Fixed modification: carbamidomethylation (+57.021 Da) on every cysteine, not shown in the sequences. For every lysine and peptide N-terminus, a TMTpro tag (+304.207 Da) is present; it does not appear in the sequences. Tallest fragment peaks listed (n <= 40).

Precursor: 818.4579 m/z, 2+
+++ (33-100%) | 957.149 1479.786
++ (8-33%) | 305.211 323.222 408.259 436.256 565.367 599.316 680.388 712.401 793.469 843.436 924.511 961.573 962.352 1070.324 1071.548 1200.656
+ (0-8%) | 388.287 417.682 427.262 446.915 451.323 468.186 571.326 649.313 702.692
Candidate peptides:
1. MYLMLDNK [99%]
PTMs: only the fixed ones
Chemical formula: C61[13C]14H124N12[15N]4O19S2
Calculated monoisotopic mass: 1634.9021 Da
Error: -0.5 ppm
Backbone bonds with an ion: 7 of 7
From protein: Signal transducer and activator of transcription 1-alpha/beta (STAT1, P42224)
Residues: 202-209
Taxon: Homo sapiens
Order taken from the database: none
Peak labels: 451.32 y1, 565.37 y2, 680.39 y3, 793.47 y4, 924.51 y5, 1200.66 y7, 436.26 b1, 599.32 b2, 712.40 b3, 843.44 b4, 1071.55 b6, 408.26 a1, 571.33 a2, 305.21 intact tag

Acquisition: The sample was obtained from Homo sapiens. The sample: run type: fraction series; extract: whole proteome (no phospho-enrichment); tmt channels: vehicle (DMSO) or ALK inhibitor (AL1), monoculture or coculture with fibroblasts, 4 replicates each; fraction: 01. Digest: trypsin. Data were collected on Q Exactive.